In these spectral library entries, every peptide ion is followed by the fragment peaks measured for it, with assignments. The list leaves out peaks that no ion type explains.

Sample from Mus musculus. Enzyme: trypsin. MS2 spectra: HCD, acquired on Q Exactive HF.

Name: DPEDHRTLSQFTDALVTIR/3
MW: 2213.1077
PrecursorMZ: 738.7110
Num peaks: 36
101.071 18 immonium Q
102.055 15 immonium E
110.071 25 immonium H
120.081 67 immonium F
173.129 15 internal-LS-CO
175.119 20 y1
185.092 34 a2
201.124 20 internal-LS
213.086 28 b2
215.139 15 internal-TL
216.098 14 internal-SQ
342.129 22 b3
389.250 26 y3
488.317 38 y4
581.263 32 b10-H2O++
590.273 37 b10++
601.404 41 y5
663.809 16 b11++
664.310 17 b11++ iso1
672.441 68 y6
700.369 82 y18+++
705.322 14 b12-H2O++
714.328 24 b12++
714.831 24 b12++ iso1
732.715 15 parent-H2O+++
733.040 22 parent-NH3+++
771.845 33 b13++
787.467 80 y7
807.365 24 b14++
810.956 14 y14++
811.454 20 y14++ iso1
879.483 65 y15++
888.516 100 y8
936.993 38 y16++
1001.522 28 y17++
1035.582 51 y9
Match confidence: 99%

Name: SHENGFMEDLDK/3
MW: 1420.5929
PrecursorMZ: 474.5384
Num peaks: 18
102.055 15 immonium E
104.053 47 immonium M
110.072 53 immonium H
120.081 100 immonium F
129.102 67 y1-H2O
130.086 41 y1-NH3
147.113 68 y1
225.098 17 b2
262.140 22 y2
375.225 14 y3
376.117 11 internal-MED
490.252 18 y4
525.204 32 b5
601.281 10 y5-H2O
619.293 33 y5
644.279 11 a6
672.276 16 b6
750.333 26 y6
Match confidence: 99%